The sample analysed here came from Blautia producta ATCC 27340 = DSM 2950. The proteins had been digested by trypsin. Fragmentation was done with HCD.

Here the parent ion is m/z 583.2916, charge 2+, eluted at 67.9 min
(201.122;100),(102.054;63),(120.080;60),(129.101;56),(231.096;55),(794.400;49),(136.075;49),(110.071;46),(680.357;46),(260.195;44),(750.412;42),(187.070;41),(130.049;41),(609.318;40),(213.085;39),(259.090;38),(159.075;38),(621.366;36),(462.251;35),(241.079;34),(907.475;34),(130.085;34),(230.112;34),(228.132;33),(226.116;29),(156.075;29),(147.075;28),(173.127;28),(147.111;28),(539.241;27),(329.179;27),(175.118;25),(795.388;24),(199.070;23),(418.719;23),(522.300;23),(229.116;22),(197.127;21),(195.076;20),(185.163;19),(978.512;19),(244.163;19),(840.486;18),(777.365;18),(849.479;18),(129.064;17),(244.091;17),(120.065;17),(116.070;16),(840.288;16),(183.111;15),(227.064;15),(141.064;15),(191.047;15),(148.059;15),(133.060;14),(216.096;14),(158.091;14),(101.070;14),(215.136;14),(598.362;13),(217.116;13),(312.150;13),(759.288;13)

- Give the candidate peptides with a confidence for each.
  EELNAFSDIK (secure, 99%)

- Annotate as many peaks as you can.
  102.05 a1, 120.08 F immonium, 129.10 y1-H2O, 130.09 y1-NH3, 147.11 y1, 231.10 a2, 241.08 b2-H2O, 259.09 b2, 260.20 y2, 462.25 y4, 539.24 b5-H2O, 609.32 y5, 680.36 y6, 777.37 y7-NH3, 794.40 y7, 907.48 y8

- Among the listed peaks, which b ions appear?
  b2.

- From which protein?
  Iron-sulfur cluster carrier protein (GXM18_23015, A0ABX6JD58), residues 32 to 41.